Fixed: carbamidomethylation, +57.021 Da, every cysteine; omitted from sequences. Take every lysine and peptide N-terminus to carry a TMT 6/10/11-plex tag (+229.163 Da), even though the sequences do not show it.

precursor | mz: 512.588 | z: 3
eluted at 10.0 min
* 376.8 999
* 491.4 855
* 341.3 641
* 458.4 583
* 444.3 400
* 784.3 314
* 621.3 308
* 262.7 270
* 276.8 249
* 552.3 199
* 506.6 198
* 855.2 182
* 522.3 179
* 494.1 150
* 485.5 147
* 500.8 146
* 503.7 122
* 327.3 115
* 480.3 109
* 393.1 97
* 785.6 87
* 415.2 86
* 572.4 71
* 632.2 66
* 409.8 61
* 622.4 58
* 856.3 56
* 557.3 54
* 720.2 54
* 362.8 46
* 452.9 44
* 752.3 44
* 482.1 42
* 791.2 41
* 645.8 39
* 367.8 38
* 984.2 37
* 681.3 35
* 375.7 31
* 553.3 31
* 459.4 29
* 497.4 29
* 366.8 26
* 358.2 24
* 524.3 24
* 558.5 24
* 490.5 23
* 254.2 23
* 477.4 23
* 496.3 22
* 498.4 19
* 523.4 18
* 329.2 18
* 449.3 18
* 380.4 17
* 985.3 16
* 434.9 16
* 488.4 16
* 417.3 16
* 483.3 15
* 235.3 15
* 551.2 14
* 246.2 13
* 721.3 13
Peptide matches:
* QGHEAYVEM(+15.99)AR: 99%
Modifications: oxidation on M9
Calculated monoisotopic mass: 1534.7401 Da
Cleavages seen: 9 of 10
From protein: PH-interacting protein (PHIP, Q8WWQ0)
Organism: Homo sapiens
Order not fixed by the main ion series: A10-R11
Annotated peaks: 376.8 b5²⁺, 341.3 b4²⁺, 458.4 b6²⁺, 784.3 y6, 621.3 y5, 276.8 b3²⁺, 552.3 b3 or y9-H2O²⁺, 506.6 prec-H2O³⁺, 855.2 y7, 522.3 y4, 393.1 y3, 415.2 b2, 572.4 b8²⁺, 622.4 y5 iso1, 856.3 y7 iso1, 752.3 b5, 645.8 b9²⁺, 358.2 b1, 524.3 a3, 523.4 y4 iso1

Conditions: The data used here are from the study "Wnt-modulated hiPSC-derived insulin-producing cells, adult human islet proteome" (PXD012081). The sample analysed here came from Homo sapiens. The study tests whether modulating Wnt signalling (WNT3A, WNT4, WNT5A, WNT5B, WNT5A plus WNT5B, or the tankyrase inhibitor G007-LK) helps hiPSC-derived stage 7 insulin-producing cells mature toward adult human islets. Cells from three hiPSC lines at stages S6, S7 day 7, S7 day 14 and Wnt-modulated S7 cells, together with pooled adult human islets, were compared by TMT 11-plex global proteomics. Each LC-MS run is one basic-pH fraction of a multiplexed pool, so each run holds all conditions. Sample details: run type: fraction series; material: hiPSC-derived pancreatic endocrine cells and adult pancreatic islets (mixed in TMT pool); extract: basic pH reversed-phase peptide fraction. Enzyme: trypsin. The peptide ions were fragmented by CID; the mass spectrometer was Orbitrap Fusion. Fragment masses are of low resolution, good to about 0.5 m/z.